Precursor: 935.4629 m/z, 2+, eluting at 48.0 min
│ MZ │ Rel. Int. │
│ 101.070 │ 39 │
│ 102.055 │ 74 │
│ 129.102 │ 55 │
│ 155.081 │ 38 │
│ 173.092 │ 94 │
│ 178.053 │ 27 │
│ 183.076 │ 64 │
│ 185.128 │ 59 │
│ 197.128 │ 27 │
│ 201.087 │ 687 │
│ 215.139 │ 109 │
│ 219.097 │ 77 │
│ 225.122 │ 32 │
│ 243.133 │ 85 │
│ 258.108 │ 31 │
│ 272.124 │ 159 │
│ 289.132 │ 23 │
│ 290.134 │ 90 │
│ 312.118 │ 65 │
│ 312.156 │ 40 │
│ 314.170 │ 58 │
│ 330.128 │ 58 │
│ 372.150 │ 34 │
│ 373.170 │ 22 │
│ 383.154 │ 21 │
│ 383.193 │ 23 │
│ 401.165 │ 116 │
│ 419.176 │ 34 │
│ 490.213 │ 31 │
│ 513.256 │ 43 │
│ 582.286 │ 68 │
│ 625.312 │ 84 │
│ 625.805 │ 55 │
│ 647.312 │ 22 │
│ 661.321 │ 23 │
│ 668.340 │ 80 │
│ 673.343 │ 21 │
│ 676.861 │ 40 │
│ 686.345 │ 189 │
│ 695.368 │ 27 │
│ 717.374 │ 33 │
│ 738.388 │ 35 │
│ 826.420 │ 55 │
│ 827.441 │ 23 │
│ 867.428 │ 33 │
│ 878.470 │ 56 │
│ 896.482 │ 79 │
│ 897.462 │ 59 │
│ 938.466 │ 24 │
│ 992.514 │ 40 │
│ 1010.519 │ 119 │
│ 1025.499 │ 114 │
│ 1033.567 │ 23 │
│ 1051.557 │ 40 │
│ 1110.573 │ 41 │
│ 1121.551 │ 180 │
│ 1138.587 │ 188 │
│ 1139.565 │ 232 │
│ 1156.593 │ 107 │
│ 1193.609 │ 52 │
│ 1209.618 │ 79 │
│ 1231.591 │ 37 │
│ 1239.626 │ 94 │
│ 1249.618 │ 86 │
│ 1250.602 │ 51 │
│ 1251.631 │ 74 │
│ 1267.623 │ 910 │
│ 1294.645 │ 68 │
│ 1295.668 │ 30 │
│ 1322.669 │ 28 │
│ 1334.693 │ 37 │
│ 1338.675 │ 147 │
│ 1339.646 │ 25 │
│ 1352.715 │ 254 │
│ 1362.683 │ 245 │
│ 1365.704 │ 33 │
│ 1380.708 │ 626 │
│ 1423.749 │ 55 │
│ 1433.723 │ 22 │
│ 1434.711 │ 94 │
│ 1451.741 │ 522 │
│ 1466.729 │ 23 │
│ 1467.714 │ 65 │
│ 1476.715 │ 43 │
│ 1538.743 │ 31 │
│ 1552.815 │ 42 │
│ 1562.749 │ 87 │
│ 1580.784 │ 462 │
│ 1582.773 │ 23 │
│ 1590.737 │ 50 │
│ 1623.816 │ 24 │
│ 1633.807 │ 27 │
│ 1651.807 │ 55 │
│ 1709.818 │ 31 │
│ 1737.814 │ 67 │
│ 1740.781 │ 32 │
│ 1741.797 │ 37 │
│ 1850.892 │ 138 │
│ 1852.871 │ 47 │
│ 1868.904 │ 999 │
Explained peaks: 219.097 [y(2) +EA] | 290.134 [y(3) +A] | 419.176 [y(4) +E] | 490.213 [y(5) +A] | 243.133 [b(2) +EL] | 686.345 [b(6)] | 896.482 [b(8) +PL] | 1010.519 [b(9) +N] | 1139.565 [b(10) +E] | 1267.623 [b(11) +Q] | 1380.708 [b(12) +I] | 1451.741 [b(13) +A] | 1580.784 [b(14) +E] | 826.420 [b(15)++ +A] | 201.087 [y(2)-H2O] | 272.124 [y(3)-H2O] | 401.165 [y(4)-H2O] | 1322.669 [y(12)-H2O] | 225.122 [b(2)-H2O] | 312.156 [b(3)-H2O] | 383.193 [b(4)-H2O] | 668.340 [b(6)-H2O] | 878.470 [b(8)-H2O] | 992.514 [b(9)-H2O] | 1121.551 [b(10)-H2O] | 1249.618 [b(11)-H2O] | 1250.602 [b(11)-NH3] | 625.312 [b(11)-H2O++] | 625.805 [b(11)-NH3++] | 1433.723 [b(13)-H2O] | 1434.711 [b(13)-NH3] | 717.374 [b(13)-H2O++] | 1633.807 [b(15)-H2O] | 102.055 [a(1)] | 215.139 [a(2)] | 1239.626 [a(11)] | 1352.715 [a(12)] | 1423.749 [a(13)] | 185.128 [internal IA] | 258.108 [internal EQ] | 312.118 [internal EAE-H2O] | 314.170 [internal IAE] | 330.128 [internal EAE] | 372.150 [internal NEQ] | 582.286 [internal PLNEQ] | 695.368 [internal PLNEQI] | 101.070 [imm. Q]
Leading candidate: ELSAERPLNEQIAEAEA (confident, 99%)
Calculated monoisotopic mass: 1868.9116 Da; Mass error: -0.2 ppm; Matched intensity: 63%; Species: Mus musculus; Neutral mass: 1868.911 Da
Probable co-eluting peptide: KC[Carbamidomethyl]NTATC[Carbamidomethyl]ATQRLANFL, charge 2, m/z 934.96; its peaks: 289.132 [b(2)] | 1193.609 [y(10)] | 1294.645 [y(11)] | 1466.729 [y(13)] | 1590.737 [b(14)] | 1737.814 [b(15)]

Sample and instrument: Organisms in this study: Homo sapiens and Mus musculus. The experiment did not involve protease digestion of the sample. Spectra were acquired on Q Exactive.